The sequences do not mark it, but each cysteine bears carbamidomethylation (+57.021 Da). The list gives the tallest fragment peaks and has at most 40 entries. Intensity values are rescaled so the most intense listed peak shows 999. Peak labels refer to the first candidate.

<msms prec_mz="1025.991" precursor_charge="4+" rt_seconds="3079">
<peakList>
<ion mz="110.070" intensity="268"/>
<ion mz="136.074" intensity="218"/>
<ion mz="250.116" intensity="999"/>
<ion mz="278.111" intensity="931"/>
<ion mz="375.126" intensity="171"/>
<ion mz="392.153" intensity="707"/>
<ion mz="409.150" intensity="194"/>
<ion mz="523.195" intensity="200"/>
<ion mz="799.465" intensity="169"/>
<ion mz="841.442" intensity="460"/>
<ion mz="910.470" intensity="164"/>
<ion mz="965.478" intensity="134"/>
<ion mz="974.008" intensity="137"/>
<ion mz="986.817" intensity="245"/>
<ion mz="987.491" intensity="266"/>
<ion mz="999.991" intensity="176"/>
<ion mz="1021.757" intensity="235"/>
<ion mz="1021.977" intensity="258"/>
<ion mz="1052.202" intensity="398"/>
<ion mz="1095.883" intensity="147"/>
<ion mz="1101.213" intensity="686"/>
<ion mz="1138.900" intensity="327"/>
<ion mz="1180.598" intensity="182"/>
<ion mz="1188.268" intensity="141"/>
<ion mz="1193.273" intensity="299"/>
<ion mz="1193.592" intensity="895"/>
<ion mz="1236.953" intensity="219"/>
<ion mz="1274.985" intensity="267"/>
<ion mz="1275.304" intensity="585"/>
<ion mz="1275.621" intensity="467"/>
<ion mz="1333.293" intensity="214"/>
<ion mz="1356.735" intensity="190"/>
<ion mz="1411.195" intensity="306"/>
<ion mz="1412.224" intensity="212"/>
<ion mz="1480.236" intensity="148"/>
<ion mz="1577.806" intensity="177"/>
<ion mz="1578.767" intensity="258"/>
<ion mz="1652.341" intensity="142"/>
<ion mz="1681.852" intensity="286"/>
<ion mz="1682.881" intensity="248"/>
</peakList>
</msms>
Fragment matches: y7+ at 799.465, y12+ at 1356.735, y15++ +PID at 841.442, y17++ +QH at 974.008, y21++ at 1180.598, y24++ +WQF at 1411.195, y25+++ +H at 986.817, y27++ +PV at 1577.806, y27+++ at 1052.202, y28+++ +F at 1101.213, y29+++ +I at 1138.900, y30+++ +Y at 1193.273, y31+++ +M at 1236.953, y32+++ +N at 1274.985, b2+ +NY at 278.111, b3+ +N at 392.153, b4+ +M at 523.195, y17-NH3++ at 965.478, b3-NH3+ at 375.126, a2+ at 250.116, internal YNM at 409.150, Imm-H at 110.070, Imm-Y at 136.074
Putative IDs:
1. NYNMYIFPVHWQFGQLDQHPIDGYLSHTELAPLR via the M+1 peak 0.65
2. NYNMYIFPVHWQ[+0.9840]FGQLDQHPIDGYLSHTELAPLR 0.20
Protein: SPARC (SPARC, P09486) | Organism: Homo sapiens

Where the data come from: The origin of the sample is Homo sapiens. Digest: trypsin. Fragmentation was carried out by HCD.